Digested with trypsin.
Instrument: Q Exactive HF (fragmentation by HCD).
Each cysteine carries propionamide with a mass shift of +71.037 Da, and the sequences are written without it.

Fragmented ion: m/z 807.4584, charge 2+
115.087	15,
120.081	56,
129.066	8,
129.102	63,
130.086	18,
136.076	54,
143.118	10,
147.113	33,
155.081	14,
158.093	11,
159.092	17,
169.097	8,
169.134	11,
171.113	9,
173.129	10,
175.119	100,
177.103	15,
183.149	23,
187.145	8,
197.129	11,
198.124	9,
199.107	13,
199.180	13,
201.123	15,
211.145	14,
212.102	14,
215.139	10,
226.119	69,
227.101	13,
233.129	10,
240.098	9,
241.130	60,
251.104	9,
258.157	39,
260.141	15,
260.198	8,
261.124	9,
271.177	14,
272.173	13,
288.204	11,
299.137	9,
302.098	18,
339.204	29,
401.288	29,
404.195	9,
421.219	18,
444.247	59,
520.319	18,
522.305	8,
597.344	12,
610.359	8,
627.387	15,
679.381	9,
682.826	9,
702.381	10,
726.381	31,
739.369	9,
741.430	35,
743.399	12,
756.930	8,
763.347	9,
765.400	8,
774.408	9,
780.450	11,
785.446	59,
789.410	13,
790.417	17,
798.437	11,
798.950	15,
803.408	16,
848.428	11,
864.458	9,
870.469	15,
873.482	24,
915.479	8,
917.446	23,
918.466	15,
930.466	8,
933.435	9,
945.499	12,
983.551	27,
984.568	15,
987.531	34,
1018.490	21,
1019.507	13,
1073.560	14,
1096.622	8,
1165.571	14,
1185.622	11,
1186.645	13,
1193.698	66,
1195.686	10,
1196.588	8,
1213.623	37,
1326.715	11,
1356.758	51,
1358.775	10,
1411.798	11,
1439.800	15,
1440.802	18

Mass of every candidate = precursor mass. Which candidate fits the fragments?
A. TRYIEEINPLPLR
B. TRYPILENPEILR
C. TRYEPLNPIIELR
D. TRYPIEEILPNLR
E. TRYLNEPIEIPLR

B fits best. Looking at matched b and y ions, we get 11 for A, 19 for B, 10 for C, 12 for D and 12 for E.

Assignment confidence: confident
Fragment ions:
immonium Y 136.076
y1-NH3 158.093
y1 175.119
b2-NH3 241.130
b2 258.157
y2-NH3 271.177
y2 288.204
y3 401.288
b3-NH3 404.195
b3 421.219
y10++ 597.344
y5-NH3 610.359
y5 627.387
y6 741.430
y12++ 756.930
parent-H2O++ 798.437
parent-NH3++ 798.950
y7 870.469
b7 873.482
y8 983.551
b8 987.531
y9 1096.622
a10 1185.622
y10 1193.698
b10-NH3 1196.588
b10 1213.623
b11 1326.715
y11 1356.758
a12 1411.798
b12 1439.800
b12 13C 1440.802